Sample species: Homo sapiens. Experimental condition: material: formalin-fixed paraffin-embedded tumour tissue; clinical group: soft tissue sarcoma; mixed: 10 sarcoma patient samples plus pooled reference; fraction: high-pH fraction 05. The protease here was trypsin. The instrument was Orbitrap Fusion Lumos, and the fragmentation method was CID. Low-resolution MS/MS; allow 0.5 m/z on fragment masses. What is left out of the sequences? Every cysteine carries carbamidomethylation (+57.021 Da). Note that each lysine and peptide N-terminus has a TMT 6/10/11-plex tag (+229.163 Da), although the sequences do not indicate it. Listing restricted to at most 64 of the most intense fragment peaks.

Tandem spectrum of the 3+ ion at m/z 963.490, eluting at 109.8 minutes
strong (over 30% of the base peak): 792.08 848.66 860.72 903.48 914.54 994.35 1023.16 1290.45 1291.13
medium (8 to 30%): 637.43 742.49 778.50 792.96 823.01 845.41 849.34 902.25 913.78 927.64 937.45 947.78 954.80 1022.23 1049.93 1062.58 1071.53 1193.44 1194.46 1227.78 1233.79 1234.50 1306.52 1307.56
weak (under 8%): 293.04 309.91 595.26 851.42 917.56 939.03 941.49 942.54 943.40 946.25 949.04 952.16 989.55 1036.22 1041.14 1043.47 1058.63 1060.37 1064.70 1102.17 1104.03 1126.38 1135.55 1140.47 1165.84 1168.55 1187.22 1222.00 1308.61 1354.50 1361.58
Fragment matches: y7 845.41, y8 +G 902.25, y10 +MC 1193.44, y11 +L 1306.52, b3 +DHL 595.26, b9^2 637.43, b11^2 +PL 742.49, b12^2 +V 792.08, b13^2 +L 848.66, b14^2 +M 913.78, b15^2 +C 994.35, b16^2 +G 1022.23, b17^2 +P 1071.53, b19^2 +PP 1168.55, b20^2 +M 1233.79, b21^2 +I 1290.45, y2-NH3 293.04, y10 13C 1194.46, y11 13C 1307.56
Peptide call: DHLPPPEEEPLVLMCGPPPMIQY, probability 99%
PTMs: only the fixed ones; Matched intensity: 49%; Backbone bonds with an ion: 12 of 22; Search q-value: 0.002; Organism: Homo sapiens; Neutral mass: 2887.448 Da; Termini: one end was not made by the enzyme; Order not shown by the fragments: D1-L3, P4-E9, P10-L11, Q22-Y23